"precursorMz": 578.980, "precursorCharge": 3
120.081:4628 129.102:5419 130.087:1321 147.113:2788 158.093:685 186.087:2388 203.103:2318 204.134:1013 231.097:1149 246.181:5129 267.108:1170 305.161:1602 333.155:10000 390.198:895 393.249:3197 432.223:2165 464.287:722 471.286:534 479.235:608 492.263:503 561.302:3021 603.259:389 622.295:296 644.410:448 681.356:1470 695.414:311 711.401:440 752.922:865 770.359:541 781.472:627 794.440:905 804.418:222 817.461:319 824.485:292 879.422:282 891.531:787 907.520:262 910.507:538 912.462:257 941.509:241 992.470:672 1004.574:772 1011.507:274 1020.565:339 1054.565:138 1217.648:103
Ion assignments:
- y1, 147.113
- y2, 204.134
- y4, 390.198
- y6, 681.356
- y7, 794.440
- y8, 907.520
- y9, 1004.574
- y12^2, 695.414
- y13^2, 752.922
- b2, 231.097
- b5, 603.259
- b9, 1054.565
- b10, 1217.648
- y1-18, 129.102
- y1-17, 130.087
- a2, 203.103
Peptide matches:
* TEDKEKPLIYKGEGK (confidence 0.99)
Modifications: none
Formula: C77H127N19O26
Theoretical neutral mass: 1733.9200 Da
Intensity explained: 32%
Bond coverage: 11 of 14
Protein match: Transcriptional regulator ATRX (Atrx, Q61687)
Protein positions: 2045-2059

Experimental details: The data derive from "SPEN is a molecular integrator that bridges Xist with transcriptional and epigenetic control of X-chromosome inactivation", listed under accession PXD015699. The origin of the sample is Mus musculus. The sample: material: nuclear extract; extract: GFP-trap immunoprecipitate. The sample was digested using trypsin. Which instrument and fragmentation? Q Exactive HF-X and HCD.